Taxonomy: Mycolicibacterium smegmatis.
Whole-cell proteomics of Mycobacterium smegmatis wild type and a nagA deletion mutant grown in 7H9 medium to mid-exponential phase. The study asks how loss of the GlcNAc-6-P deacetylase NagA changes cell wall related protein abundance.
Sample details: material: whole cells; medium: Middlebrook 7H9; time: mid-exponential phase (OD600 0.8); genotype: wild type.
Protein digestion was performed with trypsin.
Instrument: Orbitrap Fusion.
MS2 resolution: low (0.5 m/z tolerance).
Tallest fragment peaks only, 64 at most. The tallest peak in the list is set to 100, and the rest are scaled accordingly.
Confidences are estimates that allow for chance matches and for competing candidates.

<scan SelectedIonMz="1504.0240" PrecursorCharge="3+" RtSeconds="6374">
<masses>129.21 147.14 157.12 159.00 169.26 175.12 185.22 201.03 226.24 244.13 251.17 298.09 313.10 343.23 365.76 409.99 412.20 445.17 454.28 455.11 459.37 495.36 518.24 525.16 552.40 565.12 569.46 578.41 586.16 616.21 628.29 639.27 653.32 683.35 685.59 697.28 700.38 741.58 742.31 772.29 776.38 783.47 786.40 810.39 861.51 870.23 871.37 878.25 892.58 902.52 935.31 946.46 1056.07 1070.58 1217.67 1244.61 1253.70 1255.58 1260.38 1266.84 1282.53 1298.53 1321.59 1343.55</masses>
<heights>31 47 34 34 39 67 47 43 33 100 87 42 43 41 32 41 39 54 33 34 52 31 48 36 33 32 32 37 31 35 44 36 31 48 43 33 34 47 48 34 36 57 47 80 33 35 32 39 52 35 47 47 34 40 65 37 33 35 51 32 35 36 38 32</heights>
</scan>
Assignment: HLDSEDLWYAHDYVPFDQGENFAFLGGTDWDPSQVTLPK [highly likely]
Modifications: none
Molecular formula: C208H285N49O65
Mass error: -0.0 ppm
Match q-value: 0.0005
Protein: Acyl-acyl-carrier protein desaturase DesA2 (desA2, I7GF12)
Position in protein: 25-63
Precursor neutral mass: 4509.050 Da
Residues the ladder does not order: H1-L2, D3-D6, W8-N21, F22-S33, Q34-L37
What each peak is: y1 147.14 | y2 244.13 | y6 685.59 | b2 251.17 | b6 697.28 | b7 810.39 | b21 2+ 1266.84 | imm(W) 159.00